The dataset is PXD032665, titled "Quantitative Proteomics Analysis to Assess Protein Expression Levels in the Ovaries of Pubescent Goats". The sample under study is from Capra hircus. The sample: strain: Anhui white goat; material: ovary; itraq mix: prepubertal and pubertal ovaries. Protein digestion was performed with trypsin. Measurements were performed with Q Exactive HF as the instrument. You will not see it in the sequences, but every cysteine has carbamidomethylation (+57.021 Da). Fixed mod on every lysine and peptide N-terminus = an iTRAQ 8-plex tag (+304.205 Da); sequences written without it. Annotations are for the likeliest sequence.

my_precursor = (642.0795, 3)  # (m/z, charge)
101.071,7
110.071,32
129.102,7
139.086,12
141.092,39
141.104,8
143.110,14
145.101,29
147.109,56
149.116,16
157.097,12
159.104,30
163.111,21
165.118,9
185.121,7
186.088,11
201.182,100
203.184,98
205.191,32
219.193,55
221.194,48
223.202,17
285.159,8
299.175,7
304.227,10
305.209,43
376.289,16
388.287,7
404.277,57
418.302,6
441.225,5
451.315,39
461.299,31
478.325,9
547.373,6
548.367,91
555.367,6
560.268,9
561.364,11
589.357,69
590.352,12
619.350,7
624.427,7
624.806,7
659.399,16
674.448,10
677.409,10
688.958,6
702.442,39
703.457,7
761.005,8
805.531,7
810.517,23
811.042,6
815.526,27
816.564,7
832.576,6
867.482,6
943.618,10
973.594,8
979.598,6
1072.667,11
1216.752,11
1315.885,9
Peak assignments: 101.071 = immonium Q | 305.209 = intact tag | 404.277 = b1+ | 451.315 = y1+ | 461.299 = b2+ | 548.367 = y2+ | 561.364 = a3+ | 589.357 = b3+ | 659.399 = y3-H2O+ | 674.448 = a4+ | 677.409 = y3+ | 702.442 = b4+ | 815.526 = b5+
Best match: VGQILKEPK
Confidence: 99%
Modified residues: only the fixed ones; Theoretical neutral mass: 1923.2285 Da; Precursor mass error: -6.1 ppm; Bonds covered: 8 of 8; Source protein: ATP synthase peripheral stalk subunit OSCP, mitochondrial (ATP5PO, A0A8C2NCS2); Residues: 65-73; Species: Capra hircus; Residues the ladder does not order: none